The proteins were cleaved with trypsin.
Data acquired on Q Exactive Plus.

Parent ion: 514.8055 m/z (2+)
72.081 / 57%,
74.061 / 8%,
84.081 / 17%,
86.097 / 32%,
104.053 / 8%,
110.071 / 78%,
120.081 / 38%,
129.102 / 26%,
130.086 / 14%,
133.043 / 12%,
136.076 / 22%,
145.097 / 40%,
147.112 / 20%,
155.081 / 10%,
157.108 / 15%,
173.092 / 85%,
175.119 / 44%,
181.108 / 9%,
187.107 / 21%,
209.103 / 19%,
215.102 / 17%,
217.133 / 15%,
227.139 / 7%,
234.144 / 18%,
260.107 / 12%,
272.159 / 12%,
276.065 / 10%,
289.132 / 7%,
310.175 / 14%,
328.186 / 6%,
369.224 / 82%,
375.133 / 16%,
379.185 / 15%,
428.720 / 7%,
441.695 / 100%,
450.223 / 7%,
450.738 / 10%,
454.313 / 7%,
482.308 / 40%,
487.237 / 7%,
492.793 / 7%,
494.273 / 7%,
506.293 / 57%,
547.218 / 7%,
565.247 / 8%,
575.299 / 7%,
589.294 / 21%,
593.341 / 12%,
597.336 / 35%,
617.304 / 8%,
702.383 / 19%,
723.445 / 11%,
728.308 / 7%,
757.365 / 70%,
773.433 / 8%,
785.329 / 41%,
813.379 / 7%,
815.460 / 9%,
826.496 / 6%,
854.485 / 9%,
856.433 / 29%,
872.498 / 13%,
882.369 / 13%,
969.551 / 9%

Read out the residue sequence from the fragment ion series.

Precursor: m/z 514.8055; charge: 2+; neutral mass: 1027.596 Da.

In the y series, reading runs from the C-terminus and begins at water plus a proton (19.018):
y1 175.119: +156.101 = R
y(n) 575.299: +400.180 = a stretch that the mass alone does not identify
y(n) 773.433: +198.134 = a mass that would fit V + V
y(n) 872.498: +99.065 = V
Mass difference, last y ion to MH+: 156.11 = R

b series, reading in from the N-terminus, initial value a proton (1.007):
b(n) 454.313: +453.306 = a stretch that the mass alone does not identify
b(n) 723.445: +269.132 = a stretch that the mass alone does not identify
b(n) 854.485: +131.040 = M
MH+ minus water minus the last b ion: 156.11 = R

Result: RV[gap 198.134][gap 269.132]MR, incomplete where a mass is shown.

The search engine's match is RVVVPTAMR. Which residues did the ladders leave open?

198.134 = VV (calculated 198.137)
269.132 = PTA (calculated 269.138)
The whole peptide comes to 1027.596 Da, against 1027.596 measured.

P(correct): 99%
What each peak is: imm V = 72.081; imm T = 74.061; imm M = 104.053; y1-H2O = 157.108; y1 = 175.119; y2-NH3 = 289.132; b4 = 454.313; precursor-NH3++ = 506.293; y5 = 575.299; b7 = 723.445; y7 = 773.433; a8 = 826.496; b8 = 854.485; y8 = 872.498
Looks chimeric with: TAVC[Carbamidomethyl]DIPPR/2 at m/z 514.76, with b2 = 173.092; b3 = 272.159; y3 = 369.224; y4 = 482.308; b5 = 547.218; y5 = 597.336; y6 = 757.365; y7 = 856.433